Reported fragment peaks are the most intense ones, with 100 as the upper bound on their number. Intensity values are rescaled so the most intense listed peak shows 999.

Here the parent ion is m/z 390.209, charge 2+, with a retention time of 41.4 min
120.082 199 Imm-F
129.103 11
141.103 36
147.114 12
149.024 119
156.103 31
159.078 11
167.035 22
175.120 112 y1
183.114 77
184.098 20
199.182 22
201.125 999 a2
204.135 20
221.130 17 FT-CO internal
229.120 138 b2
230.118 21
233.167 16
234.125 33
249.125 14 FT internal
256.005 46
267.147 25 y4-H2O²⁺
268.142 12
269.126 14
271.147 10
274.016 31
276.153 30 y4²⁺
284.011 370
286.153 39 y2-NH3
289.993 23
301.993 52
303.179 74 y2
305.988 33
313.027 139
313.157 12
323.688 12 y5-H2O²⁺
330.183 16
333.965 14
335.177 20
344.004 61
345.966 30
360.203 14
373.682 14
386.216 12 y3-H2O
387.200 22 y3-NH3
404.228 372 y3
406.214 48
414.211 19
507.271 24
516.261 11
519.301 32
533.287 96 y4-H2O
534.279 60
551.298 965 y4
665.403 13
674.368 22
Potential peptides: {"DLFTQR": "high, 90%"}
Chemical formula: C34H54N10O11 | Calculated mass: 778.3974 Da | Share of listed intensity explained: 66% | Backbone bonds with an ion: 4 of 5 | Source protein: M-phase inducer phosphatase 1 (CDC25A, P30304) | Organism: Homo sapiens | Precursor neutral mass: 778.403 Da | Order not shown by the fragments: D1-L2

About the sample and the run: The material is from Homo sapiens. Protease: trypsin. The spectra were recorded with HCD fragmentation.